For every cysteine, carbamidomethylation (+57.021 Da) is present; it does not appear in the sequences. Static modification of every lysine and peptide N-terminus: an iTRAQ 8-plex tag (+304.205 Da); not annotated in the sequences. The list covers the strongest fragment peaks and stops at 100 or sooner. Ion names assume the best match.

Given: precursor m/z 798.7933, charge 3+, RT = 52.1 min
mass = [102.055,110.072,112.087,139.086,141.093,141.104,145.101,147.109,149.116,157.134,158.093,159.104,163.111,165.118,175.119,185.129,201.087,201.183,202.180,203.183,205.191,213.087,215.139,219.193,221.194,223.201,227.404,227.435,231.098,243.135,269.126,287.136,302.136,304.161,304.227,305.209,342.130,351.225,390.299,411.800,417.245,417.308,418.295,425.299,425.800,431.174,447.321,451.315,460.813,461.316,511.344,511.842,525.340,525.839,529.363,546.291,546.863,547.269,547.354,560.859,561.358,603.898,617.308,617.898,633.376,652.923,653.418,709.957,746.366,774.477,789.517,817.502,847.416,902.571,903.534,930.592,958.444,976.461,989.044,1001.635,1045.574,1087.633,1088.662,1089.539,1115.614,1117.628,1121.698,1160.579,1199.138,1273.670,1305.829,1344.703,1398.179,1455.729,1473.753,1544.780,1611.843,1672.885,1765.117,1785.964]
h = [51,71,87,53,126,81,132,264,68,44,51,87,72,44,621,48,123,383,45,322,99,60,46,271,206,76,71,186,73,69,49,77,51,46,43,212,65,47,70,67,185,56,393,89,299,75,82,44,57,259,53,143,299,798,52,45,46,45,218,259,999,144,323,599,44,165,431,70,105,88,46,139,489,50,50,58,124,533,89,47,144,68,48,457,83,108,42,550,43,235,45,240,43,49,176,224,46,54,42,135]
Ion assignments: 175.119 (y(1)); 304.161 (y(2)); 417.245 (y(3)); 546.291 (y(4)); 746.366 (y(6)); 847.416 (y(7)); 976.461 (y(8)); 1089.539 (y(9)); 1160.579 (y(10)); 1273.670 (y(11)); 1344.703 (y(12)); 1473.753 (y(13)); 1544.780 (y(14)); 989.044 (y(15)^2); 418.295 (b(1)); 425.800 (b(2)^2); 461.316 (b(3)^2); 525.839 (b(4)^2); 1121.698 (b(5)); 561.358 (b(5)^2); 617.898 (b(6)^2); 1305.829 (b(7)); 653.418 (b(7)^2); 709.957 (b(8)^2); 774.477 (b(9)^2); 158.093 (y(1)-NH3); 287.136 (y(2)-NH3); 958.444 (y(8)-H2O); 1455.729 (y(13)-H2O); 390.299 (a(1)); 157.134 (AL-CO internal); 185.129 (AL internal); 201.087 (AE internal); 213.087 (ET-H2O internal); 215.139 (IE-CO internal); 231.098 (ET internal); 243.135 (IE internal); 302.136 (TEA internal); 431.174 (ETEA internal); 102.055 (imm. E); 112.087 (imm. R-NH3)
Best match: LKAEALAIETEAELER
ID confidence: 0.99
Could also be: -
PTMs: only the fixed ones | Elemental formula: C91[13C]14H180N26[15N]2O34 | Mass error: -1.9 ppm | Share of listed intensity explained: 59% | Protein: Major vault protein (MVP, A0A452DVK6) | Protein positions: 746-761

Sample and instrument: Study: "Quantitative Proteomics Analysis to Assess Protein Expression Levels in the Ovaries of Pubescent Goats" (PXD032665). organism=Capra hircus. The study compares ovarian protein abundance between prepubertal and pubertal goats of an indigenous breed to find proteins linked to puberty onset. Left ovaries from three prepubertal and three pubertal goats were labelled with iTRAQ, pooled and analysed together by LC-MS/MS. Sample details: strain: Anhui white goat; material: ovary; itraq mix: prepubertal and pubertal ovaries. The protease used was trypsin. MS instrument: Q Exactive HF.